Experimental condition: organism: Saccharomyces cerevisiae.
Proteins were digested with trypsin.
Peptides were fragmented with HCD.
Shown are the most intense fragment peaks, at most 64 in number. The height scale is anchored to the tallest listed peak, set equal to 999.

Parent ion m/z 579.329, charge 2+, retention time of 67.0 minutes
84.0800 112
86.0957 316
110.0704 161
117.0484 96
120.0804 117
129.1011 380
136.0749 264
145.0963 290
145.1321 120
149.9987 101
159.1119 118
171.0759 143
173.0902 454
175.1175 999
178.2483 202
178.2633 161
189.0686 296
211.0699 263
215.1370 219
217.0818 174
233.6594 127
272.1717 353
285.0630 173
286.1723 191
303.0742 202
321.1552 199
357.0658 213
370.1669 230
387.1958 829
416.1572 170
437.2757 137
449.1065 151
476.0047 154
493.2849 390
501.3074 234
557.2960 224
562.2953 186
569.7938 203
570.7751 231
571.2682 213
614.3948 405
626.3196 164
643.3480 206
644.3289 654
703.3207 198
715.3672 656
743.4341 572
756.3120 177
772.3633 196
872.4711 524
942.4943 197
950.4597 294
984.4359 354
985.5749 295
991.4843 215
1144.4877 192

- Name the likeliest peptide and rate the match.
  #1 TALEELTKPR: confident

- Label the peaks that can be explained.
  - immonium K-NH3, 84.0800
- immonium L/I, 86.0957
- a2, 145.0963
- b2, 173.0902
- y1, 175.1175
- y2, 272.1717
- b3, 286.1723
- y8(2+), 493.2849
- y4, 501.3074
- y5, 614.3948
- y6, 743.4341
- y7, 872.4711
- y8, 985.5749

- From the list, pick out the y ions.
  y1, y2, y4, y5, y6, y7 and y8.

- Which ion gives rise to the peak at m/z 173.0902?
  The annotation at m/z 173.0902 is b2, which stands for the first 2 residues (TA), charge 1+.

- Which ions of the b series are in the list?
  b2 and b3.

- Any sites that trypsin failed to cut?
  Zero.